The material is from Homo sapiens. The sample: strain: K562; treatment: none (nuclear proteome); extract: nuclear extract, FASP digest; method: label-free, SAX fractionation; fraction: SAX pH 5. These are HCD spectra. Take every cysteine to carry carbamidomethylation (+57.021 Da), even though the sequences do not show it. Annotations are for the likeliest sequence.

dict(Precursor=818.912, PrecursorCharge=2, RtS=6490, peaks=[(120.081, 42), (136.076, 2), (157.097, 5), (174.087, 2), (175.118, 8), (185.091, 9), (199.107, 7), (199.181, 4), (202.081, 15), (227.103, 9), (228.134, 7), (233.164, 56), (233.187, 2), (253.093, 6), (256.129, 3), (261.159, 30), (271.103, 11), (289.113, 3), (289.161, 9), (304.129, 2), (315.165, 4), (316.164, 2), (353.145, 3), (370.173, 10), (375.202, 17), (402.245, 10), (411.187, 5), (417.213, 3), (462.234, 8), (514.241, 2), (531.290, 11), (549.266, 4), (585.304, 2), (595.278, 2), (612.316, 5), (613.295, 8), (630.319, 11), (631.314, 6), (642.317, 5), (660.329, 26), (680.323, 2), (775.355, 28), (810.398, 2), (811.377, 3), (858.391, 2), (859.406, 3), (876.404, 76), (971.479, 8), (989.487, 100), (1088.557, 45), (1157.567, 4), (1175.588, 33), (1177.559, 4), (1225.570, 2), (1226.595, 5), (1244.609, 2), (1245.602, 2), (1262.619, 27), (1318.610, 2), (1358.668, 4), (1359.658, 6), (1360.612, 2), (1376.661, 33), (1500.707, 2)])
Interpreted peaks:
y1 +R	175.12
y2 +N	289.16
y3 +L	402.25
y4 +E	531.29
y5 +E	660.33
y6 +D	775.36
y7 +T	876.40
y8 +L	989.49
y9 +V	1088.56
y10 +S	1175.59
y11 +S	1262.62
y12 +N	1376.66
b2 +FL	261.16
b3 +N	375.20
b4 +S	462.23
b5 +S	549.27
y5-H2O	642.32
y7-H2O	858.39
y8-H2O	971.48
y10-H2O	1157.57
y11-H2O	1244.61
y11-NH3	1245.60
y12-NH3^2	680.32
b6-H2O	630.32
a2	233.16
precursor-NH3^2	810.40
internal-NS-CO	174.09
internal-NS	202.08
internal-LN	228.13
internal-NSS-H2O	271.10
internal-NSS	289.11
internal-LNS	315.17
imm. F	120.08
Leading candidate: FLNSSVLTDEELNR
Estimated confidence: 99%
Modified residues: none
Chemical formula: C70H113N19O26
Share of listed intensity explained: 83%
Protein match: Zinc fingers and homeoboxes protein 1 (ZHX1, Q9UKY1)
Protein positions: 587-600
Organism: Homo sapiens